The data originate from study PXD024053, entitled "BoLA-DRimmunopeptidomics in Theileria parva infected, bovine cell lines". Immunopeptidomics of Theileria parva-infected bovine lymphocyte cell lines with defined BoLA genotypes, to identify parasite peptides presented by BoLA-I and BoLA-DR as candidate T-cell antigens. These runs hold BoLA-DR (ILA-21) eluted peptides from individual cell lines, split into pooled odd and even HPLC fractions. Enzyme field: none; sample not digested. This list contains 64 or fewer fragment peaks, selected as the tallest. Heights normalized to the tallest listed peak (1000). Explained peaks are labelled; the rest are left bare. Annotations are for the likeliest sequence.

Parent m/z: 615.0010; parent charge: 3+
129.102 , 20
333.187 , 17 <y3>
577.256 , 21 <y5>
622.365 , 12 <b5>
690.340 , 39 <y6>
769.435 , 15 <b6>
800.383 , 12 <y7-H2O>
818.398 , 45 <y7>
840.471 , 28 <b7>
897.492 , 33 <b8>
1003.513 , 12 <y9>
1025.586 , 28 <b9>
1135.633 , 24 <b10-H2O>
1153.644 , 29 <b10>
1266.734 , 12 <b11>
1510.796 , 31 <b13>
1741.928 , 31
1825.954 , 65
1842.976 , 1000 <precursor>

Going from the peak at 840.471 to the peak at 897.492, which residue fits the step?
Between the peaks lies a gap of 57.021, matching glycine (G), for which the residue mass is 57.021.

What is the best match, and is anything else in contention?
{"(pyro)-QQRLIFAGKQLEDGRT": "near certain, 99%"}

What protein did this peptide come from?
Ubiquitin-ribosomal protein eL40 fusion protein (UBA52, P63048), residues 40 to 55 (other genes whose proteins hold it: 4).

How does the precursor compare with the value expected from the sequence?
Calculation gives m/z 614.9989, hence an error of +3.5 ppm.

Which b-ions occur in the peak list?
b5, b6, b7, b8, b9, b10, b11 and b13.